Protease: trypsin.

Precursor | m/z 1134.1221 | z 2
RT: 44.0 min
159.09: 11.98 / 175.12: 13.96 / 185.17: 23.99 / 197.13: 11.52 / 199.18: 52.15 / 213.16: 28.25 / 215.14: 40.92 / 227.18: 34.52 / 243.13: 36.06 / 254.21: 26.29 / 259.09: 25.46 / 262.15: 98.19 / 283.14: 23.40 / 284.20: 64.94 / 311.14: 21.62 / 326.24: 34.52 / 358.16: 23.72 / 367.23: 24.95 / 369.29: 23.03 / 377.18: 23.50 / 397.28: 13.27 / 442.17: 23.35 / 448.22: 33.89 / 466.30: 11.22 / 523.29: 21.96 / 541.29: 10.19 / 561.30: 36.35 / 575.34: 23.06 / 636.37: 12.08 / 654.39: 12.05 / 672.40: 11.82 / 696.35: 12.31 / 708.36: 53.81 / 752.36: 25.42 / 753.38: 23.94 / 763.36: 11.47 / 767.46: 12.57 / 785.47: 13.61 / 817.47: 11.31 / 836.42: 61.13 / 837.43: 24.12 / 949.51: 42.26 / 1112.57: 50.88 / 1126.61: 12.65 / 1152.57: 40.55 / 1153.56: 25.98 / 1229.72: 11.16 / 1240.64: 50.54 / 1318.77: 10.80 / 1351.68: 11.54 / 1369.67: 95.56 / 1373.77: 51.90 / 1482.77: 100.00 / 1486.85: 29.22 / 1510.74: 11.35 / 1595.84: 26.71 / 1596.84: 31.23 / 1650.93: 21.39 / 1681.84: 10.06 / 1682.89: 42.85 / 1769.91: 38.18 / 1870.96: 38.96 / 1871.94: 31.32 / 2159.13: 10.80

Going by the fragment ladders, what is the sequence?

Since the precursor at m/z 1134.1221 has charge 2+, its neutral mass is 2266.230 Da.

Stepping through the y ions from the C-terminus, beginning from water plus a proton (19.018):
y1 175.12: +156.10 = R
y2 262.15: +87.03 = S
y3 377.18: +115.03 = D
y4 448.22: +71.04 = A
y5 561.30: +113.08 = L/I
y6 708.36: +147.06 = F
y7 836.42: +128.06 = Q
y8 949.51: +113.09 = L/I
y9 1112.57: +163.06 = Y
y10 1240.64: +128.07 = Q
y11 1369.67: +129.03 = E
y12 1482.77: +113.10 = L/I
y13 1595.84: +113.07 = L/I
y14 1682.89: +87.05 = S
y15 1769.91: +87.02 = S
y16 1870.96: +101.05 = T
What is left from the last y ion to MH+: 396.28 = a gap (residues unknown)

b series read N-terminus first; origin at a proton (1.007):
b2 227.18: +226.17 = a gap consistent with L/I + L/I
b3 284.20: +57.02 = G
b4 397.28: +113.08 = L/I
b? 672.40: +275.12 = possibly F + Q, or K + M(+15.99) (order not shown)
b? 785.47: +113.07 = L/I

The steps fix <gap 226.17>GLTSSLLEQYLQFLADSR, where a mass stands for residues that they leave open. L = Leu or Ile.

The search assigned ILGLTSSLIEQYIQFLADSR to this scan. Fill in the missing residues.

IL weighs 226.168, for the gap of 226.17.
Calculated mass 2266.221 Da; observed 2266.230 Da.

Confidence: 99%
Explained peaks: 175.12 [y(1)] | 262.15 [y(2)] | 377.18 [y(3)] | 448.22 [y(4)] | 561.30 [y(5)] | 708.36 [y(6)] | 836.42 [y(7)] | 949.51 [y(8)] | 1112.57 [y(9)] | 1240.64 [y(10)] | 1369.67 [y(11)] | 1482.77 [y(12)] | 1595.84 [y(13)] | 1682.89 [y(14)] | 1769.91 [y(15)] | 1870.96 [y(16)] | 227.18 [b(2)] | 284.20 [b(3)] | 397.28 [b(4)] | 672.40 [b(7)] | 785.47 [b(8)] | 1351.68 [y(11)-H2O] | 654.39 [b(7)-H2O] | 767.46 [b(8)-H2O] | 199.18 [a(2)] | 369.29 [a(4)] | 197.13 [internal-LT-H2O] | 215.14 [internal-LT] | 243.13 [internal-IE] | 1596.84 [y(13) 13C]